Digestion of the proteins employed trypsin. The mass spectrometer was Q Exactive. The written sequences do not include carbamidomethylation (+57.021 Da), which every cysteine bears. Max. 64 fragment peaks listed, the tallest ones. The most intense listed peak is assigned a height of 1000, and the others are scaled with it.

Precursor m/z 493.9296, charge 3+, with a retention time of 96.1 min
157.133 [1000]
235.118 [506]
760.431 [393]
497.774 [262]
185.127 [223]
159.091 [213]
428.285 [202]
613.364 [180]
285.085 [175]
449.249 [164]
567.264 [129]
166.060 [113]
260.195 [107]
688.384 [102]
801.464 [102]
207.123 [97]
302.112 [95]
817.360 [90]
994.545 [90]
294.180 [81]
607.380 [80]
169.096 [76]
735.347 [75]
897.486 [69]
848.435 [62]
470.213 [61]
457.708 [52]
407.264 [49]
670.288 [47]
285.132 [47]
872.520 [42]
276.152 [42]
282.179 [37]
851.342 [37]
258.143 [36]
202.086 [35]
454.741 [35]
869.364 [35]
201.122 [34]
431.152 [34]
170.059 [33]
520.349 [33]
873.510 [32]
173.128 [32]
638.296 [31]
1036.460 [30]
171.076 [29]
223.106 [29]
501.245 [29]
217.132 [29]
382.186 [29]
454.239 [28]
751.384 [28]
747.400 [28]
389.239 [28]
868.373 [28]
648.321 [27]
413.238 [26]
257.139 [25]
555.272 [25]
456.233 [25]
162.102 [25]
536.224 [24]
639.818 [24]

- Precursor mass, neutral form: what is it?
  Neutral mass: 1478.767 Da; formula: (m/z − 1.00728) × 3.

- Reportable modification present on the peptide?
  No, none to report.

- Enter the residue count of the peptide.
  Its length is 13 residues.

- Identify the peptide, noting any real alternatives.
  AIWDPHFGQPAIK [0.99]

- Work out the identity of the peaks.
  y2 at 260.195; y4 at 428.285; y6 at 613.364; y7 at 760.431; y8 at 897.486; y8(2+) at 449.249; y9 at 994.545; y9(2+) at 497.774; y11(2+) at 648.321; b2 at 185.127; y11-17(2+) at 639.818; a2 at 157.133; internal-PA at 169.096; internal-PH-28 at 207.123; internal-PH at 235.118; internal-HF-28 at 257.139; internal-PAI at 282.179; internal-HF at 285.132; internal-WD at 302.112; internal-PHF at 382.186; internal-HFGQ at 470.213; internal-WDPH at 536.224; internal-PHFGQ at 567.264; Imm-W at 159.091